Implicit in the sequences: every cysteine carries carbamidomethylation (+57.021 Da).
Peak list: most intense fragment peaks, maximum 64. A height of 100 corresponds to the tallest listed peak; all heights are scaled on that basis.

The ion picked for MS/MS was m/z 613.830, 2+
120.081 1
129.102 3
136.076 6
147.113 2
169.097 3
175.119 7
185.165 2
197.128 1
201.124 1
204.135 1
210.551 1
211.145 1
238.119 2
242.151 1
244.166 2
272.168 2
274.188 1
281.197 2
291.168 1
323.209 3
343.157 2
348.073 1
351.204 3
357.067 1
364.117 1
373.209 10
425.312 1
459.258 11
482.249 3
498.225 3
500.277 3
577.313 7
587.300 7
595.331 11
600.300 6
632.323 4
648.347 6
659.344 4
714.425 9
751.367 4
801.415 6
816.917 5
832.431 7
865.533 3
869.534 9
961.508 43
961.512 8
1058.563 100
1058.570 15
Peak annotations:
Imm-Y	136.076
b(2)+	169.097
y(1)+	175.119
int(PL)	211.145
int(PPLYE)	600.300
y(6)+	751.367
y(8)+	961.508
y(9)+	1058.563
Peptide: APPPLYENLGR, 0.90
Elemental formula: C56H87N15O16; Monoisotopic mass: 1225.6455 Da; Matched intensity: 50%; Backbone bonds with an ion: 4 of 10; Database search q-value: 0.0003; Source protein: glutaminase (CHLRE_03g167051v5, A0A2K3DWS8); Residues: 233-243; Protein's organism: Chlamydomonas reinhardtii; Neutral mass: 1225.645 Da; Stretches of unproven order: A1-P2, P4-L5, Y6-G10

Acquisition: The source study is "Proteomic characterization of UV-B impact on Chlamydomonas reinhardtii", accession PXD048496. Organism(s): Chlamydomonas reinhardtii. Sample conditions: material: cells, membrane-enriched pellet; treatment: control (UV-B blocked); time: 16 h; medium: High Salt Medium. Peptides were produced with trypsin as the protease. Spectrometer: Q Exactive HF.